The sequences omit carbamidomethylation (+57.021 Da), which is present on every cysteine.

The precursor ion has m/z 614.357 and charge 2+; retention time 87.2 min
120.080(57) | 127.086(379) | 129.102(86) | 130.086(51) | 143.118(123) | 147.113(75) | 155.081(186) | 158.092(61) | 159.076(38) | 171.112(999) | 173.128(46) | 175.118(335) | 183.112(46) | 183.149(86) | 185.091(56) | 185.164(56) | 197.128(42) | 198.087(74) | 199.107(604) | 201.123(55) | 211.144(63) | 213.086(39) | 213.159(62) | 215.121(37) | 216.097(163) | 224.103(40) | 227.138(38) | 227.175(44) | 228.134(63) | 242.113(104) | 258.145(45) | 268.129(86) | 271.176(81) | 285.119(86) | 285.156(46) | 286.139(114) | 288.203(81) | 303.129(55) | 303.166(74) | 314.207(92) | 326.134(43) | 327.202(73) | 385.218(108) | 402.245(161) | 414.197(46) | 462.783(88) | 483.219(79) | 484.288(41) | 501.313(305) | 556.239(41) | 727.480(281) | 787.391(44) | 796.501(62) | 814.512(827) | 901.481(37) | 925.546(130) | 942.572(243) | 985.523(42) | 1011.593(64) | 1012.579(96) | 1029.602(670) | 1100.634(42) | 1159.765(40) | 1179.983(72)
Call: (+26.02)-TASQSLLVNLR, uncertain
Peak assignments: 175.118 -> y1, 288.203 -> y2, 402.245 -> y3, 501.313 -> y4, 727.480 -> y6, 814.512 -> y7, 942.572 -> y8, 1029.602 -> y9, 1100.634 -> y10, 199.107 -> b2, 286.139 -> b3, 414.197 -> b4, 158.092 -> y1-NH3, 271.176 -> y2-NH3, 385.218 -> y3-NH3, 484.288 -> y4-NH3, 796.501 -> y7-H2O, 925.546 -> y8-NH3, 462.783 -> y8-H2O 2+, 1011.593 -> y9-H2O, 1012.579 -> y9-NH3, 268.129 -> b3-H2O, 483.219 -> b5-H2O, 171.112 -> a2, 258.145 -> a3, 159.076 -> int. AS, 173.128 -> int. SL-CO, 183.112 -> int. SL-H2O, 185.164 -> int. LV-CO, 198.087 -> int. SQ-H2O, 201.123 -> int. SL, 213.159 -> int. LV, 216.097 -> int. SQ, 227.175 -> int. LL, 228.134 -> int. NL, 285.119 -> int. SQS-H2O, 303.129 -> int. SQS, 314.207 -> int. SLL, 327.202 -> int. LVN

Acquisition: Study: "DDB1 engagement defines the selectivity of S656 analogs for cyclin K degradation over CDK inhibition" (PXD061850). Species sampled: Homo sapiens. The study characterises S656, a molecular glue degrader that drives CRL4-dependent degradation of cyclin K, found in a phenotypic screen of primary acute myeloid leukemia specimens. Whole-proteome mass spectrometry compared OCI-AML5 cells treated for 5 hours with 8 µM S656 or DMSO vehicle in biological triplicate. Sample details: strain: OCI-AML5; material: cells. Enzymatic digestion was performed using trypsin. Spectra from Q Exactive HF, fragmentation method HCD.